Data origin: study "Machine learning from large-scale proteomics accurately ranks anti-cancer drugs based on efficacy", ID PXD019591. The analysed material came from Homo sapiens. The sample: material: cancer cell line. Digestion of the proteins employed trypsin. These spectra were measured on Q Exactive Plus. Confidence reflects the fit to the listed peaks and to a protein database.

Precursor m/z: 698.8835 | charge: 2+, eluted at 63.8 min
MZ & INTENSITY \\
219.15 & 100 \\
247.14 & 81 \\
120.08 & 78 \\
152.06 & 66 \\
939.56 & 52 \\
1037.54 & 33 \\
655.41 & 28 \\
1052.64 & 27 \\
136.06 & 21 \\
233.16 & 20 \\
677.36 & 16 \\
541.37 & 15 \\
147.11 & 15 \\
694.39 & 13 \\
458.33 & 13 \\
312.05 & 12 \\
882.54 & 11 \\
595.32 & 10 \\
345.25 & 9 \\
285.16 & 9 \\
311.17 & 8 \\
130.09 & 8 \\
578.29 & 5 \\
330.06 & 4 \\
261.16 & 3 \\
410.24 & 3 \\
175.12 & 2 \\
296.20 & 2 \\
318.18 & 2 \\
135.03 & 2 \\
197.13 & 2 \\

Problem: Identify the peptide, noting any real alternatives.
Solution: VFIGNLNT(+79.97)LVVK [99%]

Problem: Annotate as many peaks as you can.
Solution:
- 219.15: a2
- 247.14: b2
- 120.08: imm. F
- 939.56: y9-98
- 1037.54: y9
- 655.41: y6-98
- 1052.64: y10-98
- 233.16: FI-28 internal
- 541.37: y5-98
- 147.11: y1
- 458.33: y4
- 882.54: y8-98
- 345.25: y3
- 285.16: IGN internal
- 130.09: y1-17
- 261.16: FI internal
- 318.18: FIG internal

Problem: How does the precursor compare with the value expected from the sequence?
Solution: We calculate m/z 698.8836, so the error is -0.2 ppm.